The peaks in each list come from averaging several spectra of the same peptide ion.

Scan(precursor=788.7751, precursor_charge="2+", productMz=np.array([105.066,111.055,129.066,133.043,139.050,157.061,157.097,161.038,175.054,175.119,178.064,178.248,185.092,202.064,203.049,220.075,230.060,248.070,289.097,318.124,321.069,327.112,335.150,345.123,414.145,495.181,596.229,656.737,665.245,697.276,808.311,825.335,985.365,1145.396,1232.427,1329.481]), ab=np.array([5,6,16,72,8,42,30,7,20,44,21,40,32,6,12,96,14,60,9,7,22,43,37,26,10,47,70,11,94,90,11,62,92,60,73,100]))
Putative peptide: C[+57.0215]SPSC[+57.0215]C[+57.0215]QTTC[+57.0215]C[+57.0215]R
Chance of being right: 0.99
Theoretical neutral mass: 1575.5357 Da
Explained intensity: 87%
From protein: Keratin-associated protein 4-2 (KRTAP4-2, Q9BYR5)
Position in protein: 61-72
Annotation: 1329.48 y10; 220.08 a2; 665.25 y10^2; 985.37 y7; 697.28 y5; 1232.43 y9; 133.04 a1; 596.23 y4; 825.34 y6; 1145.40 y8; 248.07 b2; 495.18 y3; 175.12 y1; 327.11 b3-H2O; 335.15 y2; 185.09 internal SP; 157.10 internal SP-CO; 345.12 b3; 321.07 internal C[+57.0215]C[+57.0215]; 230.06 b2-H2O; 656.74 y10-NH3^2; 808.31 y6-NH3; 414.15 b4-H2O; 289.10 internal C[+57.0215]Q; 318.12 y2-NH3

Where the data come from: The biological source of the sample is Homo sapiens. Dissociation method: HCD.